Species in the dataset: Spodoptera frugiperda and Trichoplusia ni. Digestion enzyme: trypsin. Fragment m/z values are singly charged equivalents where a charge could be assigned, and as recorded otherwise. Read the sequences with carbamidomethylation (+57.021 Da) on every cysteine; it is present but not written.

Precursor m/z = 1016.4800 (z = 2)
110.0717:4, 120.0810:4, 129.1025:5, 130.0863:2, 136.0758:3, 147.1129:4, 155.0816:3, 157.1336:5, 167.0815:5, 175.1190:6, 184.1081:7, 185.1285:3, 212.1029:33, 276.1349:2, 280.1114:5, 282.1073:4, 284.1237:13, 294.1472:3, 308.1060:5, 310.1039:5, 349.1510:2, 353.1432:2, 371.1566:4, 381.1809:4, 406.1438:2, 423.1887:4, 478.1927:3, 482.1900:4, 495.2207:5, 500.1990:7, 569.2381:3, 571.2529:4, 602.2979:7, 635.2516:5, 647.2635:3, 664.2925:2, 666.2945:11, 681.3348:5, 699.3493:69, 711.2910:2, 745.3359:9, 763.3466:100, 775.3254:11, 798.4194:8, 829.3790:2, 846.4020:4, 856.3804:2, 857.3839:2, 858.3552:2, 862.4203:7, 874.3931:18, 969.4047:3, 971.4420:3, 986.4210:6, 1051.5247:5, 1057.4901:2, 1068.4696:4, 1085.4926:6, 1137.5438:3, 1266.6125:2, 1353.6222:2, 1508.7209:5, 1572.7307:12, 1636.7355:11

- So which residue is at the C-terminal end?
  K (lysine).

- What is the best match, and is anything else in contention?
  #1 ALPNPGESEFQVPPGMSM(+15.99)K	99%

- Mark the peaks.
  763.3466 (y7), 699.3493 (y7-64), 284.1237 (int PGE), 1572.7307 (y15-64), 1636.7355 (y15), 666.2945 (y6), 745.3359 (y7-18), 798.4194 (y8-64), 602.2979 (y6-64), 862.4203 (y8), 500.1990 (int PGESE), 495.2207 (int PNPGE), 129.1025 (y1-18), 157.1336 (a2), 147.1129 (y1), 381.1809 (y3), 371.1566 (int PGES), 120.0810 (imm. F), 647.2635 (int PGESEF), 1137.5438 (y10), 569.2381 (y5), 294.1472 (y2), 185.1285 (b2), 130.0863 (y1-17), 1353.6222 (y12)

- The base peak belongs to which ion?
  Assignment for m/z 763.3466: y7, i.e. the last 7 residues (PPGMSMK), charge 1+.

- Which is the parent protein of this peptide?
  Proteasome-associated protein ECM29 homolog isoform X1 (LOC118282409, A0A9R0DLS0, Spodoptera frugiperda), residues 183 to 201; the same sequence is also encoded elsewhere (other genes: 1).